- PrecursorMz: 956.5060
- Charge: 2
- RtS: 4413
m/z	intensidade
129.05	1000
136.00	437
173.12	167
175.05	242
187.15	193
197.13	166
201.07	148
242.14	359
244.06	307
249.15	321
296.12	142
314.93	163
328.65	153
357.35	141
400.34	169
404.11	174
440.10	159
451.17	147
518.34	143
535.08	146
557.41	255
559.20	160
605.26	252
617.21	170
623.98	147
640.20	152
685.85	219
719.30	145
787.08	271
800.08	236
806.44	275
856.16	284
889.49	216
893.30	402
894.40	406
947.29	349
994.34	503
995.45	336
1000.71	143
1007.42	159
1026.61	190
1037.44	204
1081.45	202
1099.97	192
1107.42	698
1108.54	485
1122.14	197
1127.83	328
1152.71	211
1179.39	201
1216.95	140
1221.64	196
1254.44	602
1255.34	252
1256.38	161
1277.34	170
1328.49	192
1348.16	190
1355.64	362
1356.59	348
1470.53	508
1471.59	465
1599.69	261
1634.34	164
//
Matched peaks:
175.05 y1 +R
451.17 y3 +LY
806.44 y6 +PEE
893.30 y7 +S
994.34 y8 +T
1107.42 y9 +L
1254.44 y10 +F
1355.64 y11 +T
1470.53 y12 +D
800.08 y13^2 +K
201.07 b2 +VT
557.41 b5 +IKD
296.12 b3-H2O
640.20 b6-H2O
173.12 a2
947.29 parent-H2O^2
136.00 immonium Y
995.45 y8 M+1
1108.54 y9 M+1
1255.34 y10 M+1
1356.59 y11 M+1
1471.59 y12 M+1
Proposed peptides: {"VTIKDTFLTSPEELYR": "99%"}
Formula: C87H138N20O28
Theoretical neutral mass: 1910.9989 Da
Mass error: -0.8 ppm
Bond coverage: 11 of 15
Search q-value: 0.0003
Measured neutral mass: 1910.997 Da
Order not fixed by the main ion series: V1-T2, P11-E13, L14-Y15

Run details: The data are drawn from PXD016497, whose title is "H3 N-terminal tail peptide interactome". The specimen is from Xenopus laevis. The sample: material: egg extract; extract: biotinylated H3.3 N-terminal tail peptide pull-down, streptavidin beads. The protease here was trypsin. Fragmentation was carried out by HCD, with Orbitrap Fusion as the instrument. Fragment tolerance: 0.5 m/z.